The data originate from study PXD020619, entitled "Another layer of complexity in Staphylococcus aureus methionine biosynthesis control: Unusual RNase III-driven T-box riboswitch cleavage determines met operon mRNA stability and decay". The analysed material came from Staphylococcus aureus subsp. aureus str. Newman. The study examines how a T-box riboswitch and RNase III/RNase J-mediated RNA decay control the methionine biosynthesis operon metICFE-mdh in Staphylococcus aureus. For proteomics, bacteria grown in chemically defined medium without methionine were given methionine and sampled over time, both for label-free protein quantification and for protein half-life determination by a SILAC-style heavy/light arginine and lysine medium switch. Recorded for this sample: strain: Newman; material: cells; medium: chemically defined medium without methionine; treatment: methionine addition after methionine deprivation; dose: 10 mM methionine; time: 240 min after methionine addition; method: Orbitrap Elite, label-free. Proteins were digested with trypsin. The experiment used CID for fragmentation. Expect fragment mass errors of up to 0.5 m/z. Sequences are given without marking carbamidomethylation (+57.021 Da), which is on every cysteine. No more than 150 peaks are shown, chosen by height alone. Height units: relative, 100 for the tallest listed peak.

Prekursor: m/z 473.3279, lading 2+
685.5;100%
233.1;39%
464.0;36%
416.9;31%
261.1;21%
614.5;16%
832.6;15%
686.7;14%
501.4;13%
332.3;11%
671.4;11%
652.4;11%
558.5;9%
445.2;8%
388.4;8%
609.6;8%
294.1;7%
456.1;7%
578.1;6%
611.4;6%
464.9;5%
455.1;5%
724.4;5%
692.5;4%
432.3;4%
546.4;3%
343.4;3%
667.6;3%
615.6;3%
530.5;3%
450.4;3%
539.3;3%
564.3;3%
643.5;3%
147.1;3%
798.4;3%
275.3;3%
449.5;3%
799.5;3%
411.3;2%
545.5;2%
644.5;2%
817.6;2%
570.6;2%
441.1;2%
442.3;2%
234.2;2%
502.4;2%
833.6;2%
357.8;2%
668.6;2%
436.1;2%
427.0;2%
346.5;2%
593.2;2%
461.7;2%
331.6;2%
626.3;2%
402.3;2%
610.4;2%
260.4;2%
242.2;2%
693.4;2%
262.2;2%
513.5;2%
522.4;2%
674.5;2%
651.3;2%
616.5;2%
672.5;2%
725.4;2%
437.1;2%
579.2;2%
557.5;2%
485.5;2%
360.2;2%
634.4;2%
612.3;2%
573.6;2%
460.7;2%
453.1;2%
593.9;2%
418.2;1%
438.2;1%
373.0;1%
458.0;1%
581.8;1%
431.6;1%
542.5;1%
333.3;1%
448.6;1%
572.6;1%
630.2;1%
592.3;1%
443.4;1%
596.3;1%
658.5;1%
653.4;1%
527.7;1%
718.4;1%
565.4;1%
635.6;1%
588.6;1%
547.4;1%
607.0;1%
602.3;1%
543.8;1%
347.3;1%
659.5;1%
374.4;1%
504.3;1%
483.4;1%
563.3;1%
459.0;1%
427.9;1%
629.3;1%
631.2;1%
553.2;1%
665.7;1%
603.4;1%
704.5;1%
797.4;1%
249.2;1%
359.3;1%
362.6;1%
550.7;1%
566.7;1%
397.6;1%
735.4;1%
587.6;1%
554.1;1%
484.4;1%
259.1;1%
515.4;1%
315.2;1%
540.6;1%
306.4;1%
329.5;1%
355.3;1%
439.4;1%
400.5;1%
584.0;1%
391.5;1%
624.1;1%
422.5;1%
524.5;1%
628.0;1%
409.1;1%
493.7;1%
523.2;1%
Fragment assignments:
  147.1 y1
  275.3 y2
  388.4 y3
  501.4 y4
  614.5 y5
  685.5 y6
  343.4 y6++
  832.6 y7
  416.9 y7++
  261.1 b2
  332.3 b3
  445.2 b4
  558.5 b5
  671.4 b6
  799.5 b7
  233.1 a2
  643.5 a6
  464.0 parent-H2O++
  502.4 y4 M+1
  615.6 y5 M+1
  672.5 b6 M+1
  686.7 y6 M+1
  833.6 y7 M+1
Peptide: LFALLIKK, probability 99%
Modified residues: none
Matched intensity: 59%
Cleavages seen: 7 of 7
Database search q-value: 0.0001
Protein: Uncharacterized peptidase SAV1708 (SAV1708, Q99TF5)
Observed mass: 944.641 Da
Order not fixed by the main ion series: none